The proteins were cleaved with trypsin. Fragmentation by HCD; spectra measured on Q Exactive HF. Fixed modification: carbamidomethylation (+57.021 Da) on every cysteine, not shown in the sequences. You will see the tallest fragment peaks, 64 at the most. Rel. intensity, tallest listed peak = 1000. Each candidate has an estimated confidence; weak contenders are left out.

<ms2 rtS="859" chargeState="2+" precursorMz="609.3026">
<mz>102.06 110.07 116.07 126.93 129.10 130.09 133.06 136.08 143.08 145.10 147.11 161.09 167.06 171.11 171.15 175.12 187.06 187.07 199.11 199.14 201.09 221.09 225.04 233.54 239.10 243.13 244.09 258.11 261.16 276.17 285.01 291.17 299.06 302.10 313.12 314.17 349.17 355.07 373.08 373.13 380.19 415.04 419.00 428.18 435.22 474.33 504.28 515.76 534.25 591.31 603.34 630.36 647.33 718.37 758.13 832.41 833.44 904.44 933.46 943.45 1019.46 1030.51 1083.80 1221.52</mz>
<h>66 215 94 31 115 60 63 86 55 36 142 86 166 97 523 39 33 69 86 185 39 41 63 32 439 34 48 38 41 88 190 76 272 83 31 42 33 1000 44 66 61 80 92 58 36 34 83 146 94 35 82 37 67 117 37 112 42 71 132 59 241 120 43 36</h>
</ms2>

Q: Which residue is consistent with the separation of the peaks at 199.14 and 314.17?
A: The gap equals 115.03 and corresponds to aspartate (D), which has a residue mass of 115.03.

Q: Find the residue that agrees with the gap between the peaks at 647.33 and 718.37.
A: The two peaks differ by 71.04; this matches alanine (A), residue mass 71.04.

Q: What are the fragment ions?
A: 147.11: y(1); 291.17: y(3); 534.25: y(5); 647.33: y(6); 718.37: y(7); 904.44: y(9); 1019.46: y(10); 199.14: b(2); 314.17: b(3); 129.10: y(1)-H2O; 130.09: y(1)-NH3; 171.15: a(2); 258.11: internal GEA; 302.10: internal DGE; 373.13: internal DGEA; 102.06: imm(E)

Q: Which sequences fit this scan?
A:
1) VVDGEAINESGK [0.99]

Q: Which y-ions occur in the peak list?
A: y1, y3, y5, y6, y7, y9 and y10.

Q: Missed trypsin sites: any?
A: Missed cleavages: none.

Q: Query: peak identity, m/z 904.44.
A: Peak m/z 904.44 -> y(9): the last 9 residues (GEAINESGK), charge 1+.